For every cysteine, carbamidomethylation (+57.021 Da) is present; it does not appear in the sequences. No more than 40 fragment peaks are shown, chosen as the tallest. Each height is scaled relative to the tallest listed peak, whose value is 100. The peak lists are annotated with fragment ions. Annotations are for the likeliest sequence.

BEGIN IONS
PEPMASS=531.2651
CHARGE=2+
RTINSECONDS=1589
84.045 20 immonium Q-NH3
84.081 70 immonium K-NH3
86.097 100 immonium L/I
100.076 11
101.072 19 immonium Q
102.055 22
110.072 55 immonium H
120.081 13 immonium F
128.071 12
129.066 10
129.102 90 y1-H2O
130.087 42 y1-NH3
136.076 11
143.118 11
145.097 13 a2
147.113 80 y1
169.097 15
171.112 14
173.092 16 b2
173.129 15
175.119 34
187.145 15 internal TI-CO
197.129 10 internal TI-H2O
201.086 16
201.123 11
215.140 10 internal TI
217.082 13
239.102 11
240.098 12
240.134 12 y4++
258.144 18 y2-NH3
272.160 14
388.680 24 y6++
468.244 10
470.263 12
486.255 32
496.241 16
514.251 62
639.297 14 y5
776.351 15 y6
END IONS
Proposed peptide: ATIHCGFQK
Confidence: high
PTMs: only the fixed ones
Precursor mass error: +3.1 ppm
Backbone bonds with an ion: 5 of 8
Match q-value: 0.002
Species: Caenorhabditis elegans
Neutral mass: 1060.516 Da
Order not shown by the fragments: A1-T2, G6-Q8

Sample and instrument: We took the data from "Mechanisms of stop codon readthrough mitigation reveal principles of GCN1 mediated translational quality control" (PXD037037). Organisms in this study: Caenorhabditis elegans and Homo sapiens. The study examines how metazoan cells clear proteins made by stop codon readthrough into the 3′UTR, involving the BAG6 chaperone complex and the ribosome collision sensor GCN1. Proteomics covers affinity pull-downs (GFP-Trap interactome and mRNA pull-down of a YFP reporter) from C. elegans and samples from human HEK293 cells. Enzyme used for proteolysis: trypsin. Peptides were fragmented with HCD and the spectra were recorded on Q Exactive HF.